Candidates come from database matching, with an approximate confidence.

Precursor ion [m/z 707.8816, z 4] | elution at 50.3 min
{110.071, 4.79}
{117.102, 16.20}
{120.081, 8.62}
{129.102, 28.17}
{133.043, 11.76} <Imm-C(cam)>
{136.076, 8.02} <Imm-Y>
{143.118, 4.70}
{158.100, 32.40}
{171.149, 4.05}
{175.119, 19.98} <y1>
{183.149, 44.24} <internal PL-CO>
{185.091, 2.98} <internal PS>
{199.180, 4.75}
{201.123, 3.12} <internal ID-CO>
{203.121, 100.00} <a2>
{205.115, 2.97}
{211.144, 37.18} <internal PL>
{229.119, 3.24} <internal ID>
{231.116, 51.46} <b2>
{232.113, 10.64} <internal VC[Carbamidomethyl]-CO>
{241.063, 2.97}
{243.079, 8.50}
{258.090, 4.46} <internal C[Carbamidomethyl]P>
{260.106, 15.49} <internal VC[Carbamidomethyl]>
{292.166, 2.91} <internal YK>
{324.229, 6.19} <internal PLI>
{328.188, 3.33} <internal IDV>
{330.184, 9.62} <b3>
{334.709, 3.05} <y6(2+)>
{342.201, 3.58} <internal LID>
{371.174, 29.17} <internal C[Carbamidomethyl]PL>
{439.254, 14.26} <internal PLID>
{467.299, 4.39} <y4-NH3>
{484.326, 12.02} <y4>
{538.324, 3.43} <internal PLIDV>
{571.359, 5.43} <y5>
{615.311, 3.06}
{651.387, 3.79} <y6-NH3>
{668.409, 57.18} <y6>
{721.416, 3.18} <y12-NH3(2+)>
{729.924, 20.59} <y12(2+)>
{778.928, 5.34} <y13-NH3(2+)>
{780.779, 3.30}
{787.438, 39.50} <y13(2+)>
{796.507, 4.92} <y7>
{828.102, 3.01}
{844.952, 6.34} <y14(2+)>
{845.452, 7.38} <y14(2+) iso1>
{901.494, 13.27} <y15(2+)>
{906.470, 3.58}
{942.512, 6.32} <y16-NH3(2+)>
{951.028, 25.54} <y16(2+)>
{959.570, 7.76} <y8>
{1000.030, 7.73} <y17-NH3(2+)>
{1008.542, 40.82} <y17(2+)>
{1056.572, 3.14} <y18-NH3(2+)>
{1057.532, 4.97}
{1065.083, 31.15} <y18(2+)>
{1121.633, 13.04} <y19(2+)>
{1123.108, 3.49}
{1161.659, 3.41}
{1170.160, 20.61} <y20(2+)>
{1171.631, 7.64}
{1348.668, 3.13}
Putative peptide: MVVC[Carbamidomethyl]PLIDVIDDRTLEYKPSPLVR
ID confidence: 0.99
Modified residues: carbamidomethylation on C4
Monoisotopic mass: 2827.4976 Da
Mass error: -0.1 ppm
Explained intensity: 83%
Cleavages seen: 17 of 23
Order not shown by the fragments: M1-V2, R13-E16, P21-V23

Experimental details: Experimental condition: run type: standard. Note that fragmentation was by HCD. The sample consists of synthetic peptides.